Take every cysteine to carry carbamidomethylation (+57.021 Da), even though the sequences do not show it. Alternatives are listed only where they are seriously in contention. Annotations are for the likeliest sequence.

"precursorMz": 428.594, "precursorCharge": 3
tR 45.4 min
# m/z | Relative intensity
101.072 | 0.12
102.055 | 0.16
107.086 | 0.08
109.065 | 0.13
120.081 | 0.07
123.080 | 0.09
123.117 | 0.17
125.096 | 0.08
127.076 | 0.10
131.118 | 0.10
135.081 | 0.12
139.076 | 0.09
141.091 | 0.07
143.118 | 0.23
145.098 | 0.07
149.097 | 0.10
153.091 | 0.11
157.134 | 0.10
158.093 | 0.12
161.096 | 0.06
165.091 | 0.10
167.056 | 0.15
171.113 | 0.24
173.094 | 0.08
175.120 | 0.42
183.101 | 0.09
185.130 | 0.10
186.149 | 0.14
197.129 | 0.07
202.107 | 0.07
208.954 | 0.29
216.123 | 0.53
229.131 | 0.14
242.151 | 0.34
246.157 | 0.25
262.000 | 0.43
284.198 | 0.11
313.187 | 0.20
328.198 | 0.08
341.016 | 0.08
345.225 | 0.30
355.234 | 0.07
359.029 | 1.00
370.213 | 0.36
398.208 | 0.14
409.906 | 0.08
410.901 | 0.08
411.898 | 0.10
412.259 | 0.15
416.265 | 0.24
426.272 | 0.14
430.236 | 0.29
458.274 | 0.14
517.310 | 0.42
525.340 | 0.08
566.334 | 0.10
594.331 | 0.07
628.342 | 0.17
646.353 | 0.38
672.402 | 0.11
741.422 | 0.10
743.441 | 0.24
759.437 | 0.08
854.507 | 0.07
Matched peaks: y1+ +R 175.120 | y2+ +A 246.157 | y3+ +V 345.225 | y4+ +A 416.265 | y5+ +T 517.310 | y6+ +E 646.353 | y7+ +L 759.437 | b2+ +VA 171.113 | b3+ +L 284.198 | b4+ +Q 412.259 | b5+ +L 525.340 | y1-NH3+ 158.093 | y2-NH3+ 229.131 | y3-NH3+ 328.198 | y6-H2O+ 628.342 | y7-H2O+ 741.422 | y8-H2O+ 854.507 | a2+ 143.118 | int. AVA 242.151 | int. ALQ 313.187 | int. LQL 355.234 | int. ALQL 426.272 | immonium Q 101.072 | immonium E 102.055
Assignment: VALQLLETAVAR (prob. 0.99)
Modifications: none
Chemical formula: C57H102N16O17
Monoisotopic mass: 1282.7609 Da
Intensity explained: 42%
Species: Homo sapiens

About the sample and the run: The sample is from Homo sapiens. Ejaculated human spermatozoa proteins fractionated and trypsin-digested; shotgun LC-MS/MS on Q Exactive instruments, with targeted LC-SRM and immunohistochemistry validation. Sample conditions: material: ejaculated spermatozoa. Cleaved with trypsin. For these spectra the fragmentation method was HCD.